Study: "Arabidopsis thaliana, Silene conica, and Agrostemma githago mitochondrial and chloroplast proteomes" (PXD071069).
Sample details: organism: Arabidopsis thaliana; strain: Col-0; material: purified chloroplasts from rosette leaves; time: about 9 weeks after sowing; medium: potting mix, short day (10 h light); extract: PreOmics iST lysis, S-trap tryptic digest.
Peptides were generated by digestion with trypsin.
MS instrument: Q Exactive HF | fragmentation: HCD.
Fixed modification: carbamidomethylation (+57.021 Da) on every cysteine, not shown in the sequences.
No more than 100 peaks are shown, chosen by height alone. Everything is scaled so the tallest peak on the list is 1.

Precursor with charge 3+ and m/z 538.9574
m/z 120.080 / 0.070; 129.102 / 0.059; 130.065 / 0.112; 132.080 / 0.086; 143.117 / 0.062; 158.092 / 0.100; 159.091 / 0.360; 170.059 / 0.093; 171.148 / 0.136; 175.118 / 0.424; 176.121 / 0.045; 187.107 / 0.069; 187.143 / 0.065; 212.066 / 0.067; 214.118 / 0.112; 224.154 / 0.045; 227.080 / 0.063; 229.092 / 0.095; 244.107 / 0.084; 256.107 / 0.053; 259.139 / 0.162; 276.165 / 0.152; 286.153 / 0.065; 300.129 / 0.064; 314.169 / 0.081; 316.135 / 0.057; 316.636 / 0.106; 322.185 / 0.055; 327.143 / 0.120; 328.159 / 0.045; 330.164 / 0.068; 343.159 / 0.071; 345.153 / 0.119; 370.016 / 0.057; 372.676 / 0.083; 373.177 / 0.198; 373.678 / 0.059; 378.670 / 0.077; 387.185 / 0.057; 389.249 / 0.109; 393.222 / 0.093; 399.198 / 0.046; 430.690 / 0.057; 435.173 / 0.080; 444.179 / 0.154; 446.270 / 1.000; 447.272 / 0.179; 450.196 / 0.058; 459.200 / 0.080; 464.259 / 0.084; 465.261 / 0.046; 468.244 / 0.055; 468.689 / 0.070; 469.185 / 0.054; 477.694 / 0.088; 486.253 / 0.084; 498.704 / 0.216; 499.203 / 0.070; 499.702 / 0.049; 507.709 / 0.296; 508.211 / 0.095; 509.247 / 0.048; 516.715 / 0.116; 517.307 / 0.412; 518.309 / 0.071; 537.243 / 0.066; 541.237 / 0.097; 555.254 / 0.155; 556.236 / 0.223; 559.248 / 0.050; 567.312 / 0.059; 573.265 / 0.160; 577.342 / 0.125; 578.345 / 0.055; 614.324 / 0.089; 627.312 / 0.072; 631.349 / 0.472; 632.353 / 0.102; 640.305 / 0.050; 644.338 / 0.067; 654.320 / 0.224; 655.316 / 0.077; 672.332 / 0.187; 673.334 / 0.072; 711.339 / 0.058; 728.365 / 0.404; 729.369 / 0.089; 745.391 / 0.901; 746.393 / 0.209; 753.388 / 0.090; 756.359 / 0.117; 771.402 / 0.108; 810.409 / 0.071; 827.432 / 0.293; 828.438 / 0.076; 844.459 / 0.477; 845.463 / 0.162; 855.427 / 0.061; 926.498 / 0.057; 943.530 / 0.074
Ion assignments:
mz,ion
175.118,y1 +R
276.165,y2 +T
389.249,y3 +I
446.270,y4 +G
517.307,y5 +A
631.349,y6 +N
745.391,y7 +N
844.459,y8 +V
943.530,y9 +V
244.107,b2 +WG
345.153,b3 +T
573.265,b5 +ID
672.332,b6 +V
771.402,b7 +V
158.092,y1-NH3
259.139,y2-NH3
614.324,y6-NH3
728.365,y7-NH3
827.432,y8-NH3
926.498,y9-NH3
327.143,b3-H2O
555.254,b5-H2O
654.320,b6-H2O
753.388,b7-H2O
644.338,a6
214.118,int. VN
229.092,int. NN
300.129,int. NNA
314.169,int. DVV
328.159,int. VNN
330.164,int. TID
387.185,int. GTID
399.198,int. VNNA
159.091,imm W
176.121,y1 isotope
447.272,y4 isotope
518.309,y5 isotope
632.353,y6 isotope
673.334,b6 isotope
729.369,y7-NH3 isotope
746.393,y7 isotope
828.438,y8-NH3 isotope
845.463,y8 isotope
Matches:
1. WGTIDVVVNNAGITR: 99%
Mods: none
Calculated monoisotopic mass: 1613.8526 Da
Error: -1.4 ppm
Explained intensity: 63%
Residues the ladder does not order: W1-G2, I4-D5